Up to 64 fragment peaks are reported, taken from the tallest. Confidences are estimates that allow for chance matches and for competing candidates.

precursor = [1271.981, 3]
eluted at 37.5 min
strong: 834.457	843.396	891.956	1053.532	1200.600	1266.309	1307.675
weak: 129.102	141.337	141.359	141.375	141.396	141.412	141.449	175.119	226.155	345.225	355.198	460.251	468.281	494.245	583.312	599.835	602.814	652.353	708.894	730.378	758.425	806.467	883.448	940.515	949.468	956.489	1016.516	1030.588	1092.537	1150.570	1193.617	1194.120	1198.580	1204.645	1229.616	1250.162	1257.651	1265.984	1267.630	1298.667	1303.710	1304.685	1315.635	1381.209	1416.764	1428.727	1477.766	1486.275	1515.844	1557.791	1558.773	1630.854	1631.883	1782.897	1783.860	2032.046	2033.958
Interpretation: EAHRLNIPVC[Propionamide]VLVDTNADPKEIDFPIPGNDDAVR, strong, 90%
Formula: C166H265N47O54S
Theoretical neutral mass: 3812.9156 Da
Matched intensity: 82%
Protein match: Small ribosomal subunit protein uS2 (rpsB, B2UPX6)
Position in protein: 175-208
Protein's organism: Akkermansia muciniphila
Precursor neutral mass: 3812.921 Da
Order taken from the database: E1-R4, L5-I7, P8-V9, T15-A17, P19-E21, P27-D30, A32-V33
Labelled peaks:
ion	m/z
y16++	891.956
y8+	843.396
y10+	1053.532
y11+	1200.600
parent-NH3+++	1266.309
b7+	834.457
b23++	1307.675
b18+	2032.046
b18++	1016.516
internal PKEIDF	730.378
y12+	1315.635
b26++	1486.275
internal PKEID	583.312
y20++	1092.537
y3+	345.225
parent-H2O+++	1265.984
b24++	1381.209
y4+	460.251
y13+	1428.727
internal PK	226.155
y1+	175.119
b21++ M+1	1194.120
b12++	708.894
b14+	1630.854
y16+	1782.897
b22++	1250.162
b9+	1030.588
b11++	652.353
b11+	1303.710
b13++	758.425
b21++	1193.617
internal PKE	355.198
b10++	602.814
b26-NH3++	1477.766
a7+	806.467
y9+	956.489
y16-NH3++	883.448
b13+	1515.844
b10+	1204.645
b4+	494.245
internal PKEI	468.281
y17++	949.468
b12+	1416.764
b23-H2O++	1298.667

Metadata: Species of origin: Akkermansia muciniphila ATCC BAA-835. Sample details: strain: MucT (ATCC BAA-835); material: cells; medium: basal medium; treatment: vehicle control; time: 21 h. The digestion used trypsin. Instrument used: Orbitrap Exploris 480. Fragmentation used: HCD.